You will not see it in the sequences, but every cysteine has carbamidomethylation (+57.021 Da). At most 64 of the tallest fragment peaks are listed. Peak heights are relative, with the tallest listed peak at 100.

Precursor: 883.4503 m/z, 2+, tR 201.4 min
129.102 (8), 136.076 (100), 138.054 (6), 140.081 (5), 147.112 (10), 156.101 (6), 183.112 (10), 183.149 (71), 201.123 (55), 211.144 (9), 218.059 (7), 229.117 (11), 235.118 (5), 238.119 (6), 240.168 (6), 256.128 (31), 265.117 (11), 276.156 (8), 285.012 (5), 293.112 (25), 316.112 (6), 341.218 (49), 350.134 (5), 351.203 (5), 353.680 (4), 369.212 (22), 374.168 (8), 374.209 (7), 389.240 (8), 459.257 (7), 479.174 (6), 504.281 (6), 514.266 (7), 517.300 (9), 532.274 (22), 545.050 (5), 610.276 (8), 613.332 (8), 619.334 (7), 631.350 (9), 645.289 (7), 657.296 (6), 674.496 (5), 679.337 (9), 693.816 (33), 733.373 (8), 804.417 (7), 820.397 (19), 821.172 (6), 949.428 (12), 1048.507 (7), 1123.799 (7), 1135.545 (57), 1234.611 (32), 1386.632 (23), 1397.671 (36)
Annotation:
m/z 129.10: y1-18
m/z 136.08: immonium Y
m/z 147.11: y1
m/z 183.15: internal PI-28
m/z 201.12: internal VE-28
m/z 211.14: internal PI
m/z 229.12: internal VE
m/z 238.12: b3-18
m/z 256.13: b3
m/z 276.16: y2
m/z 341.22: a4
m/z 351.20: b4-18
m/z 369.21: b4
m/z 374.21: internal PIY
m/z 389.24: y3
m/z 504.28: a5
m/z 514.27: b5-18
m/z 517.30: y4
m/z 532.27: b5
m/z 613.33: b6-18
m/z 631.35: b6
m/z 733.37: y6
m/z 804.42: y14^2
m/z 820.40: y7
m/z 1048.51: y9
m/z 1135.55: y10
m/z 1234.61: y11
m/z 1397.67: y12
Assignment: TGPIYVSVESSEQLEK (0.99)
Modifications: none
Chemical formula: C77H124N18O29
Precursor error: +4.5 ppm
Explained intensity: 72%
Bonds covered: 12 of 15
Protein match: Protein disulfide-isomerase (TRIADDRAFT_52862, B3RMN2)
Residues: 114-129
Measured neutral mass: 1764.886 Da
Order taken from the database: T1-G2, V8-E9, S11-E12

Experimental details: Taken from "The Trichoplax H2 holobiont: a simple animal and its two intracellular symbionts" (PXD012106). The specimen is from Trichoplax sp. H2. Recorded for this sample: material: whole animals. Proteins were subjected to digestion with trypsin. Note that the data were acquired on Q Exactive with HCD fragmentation.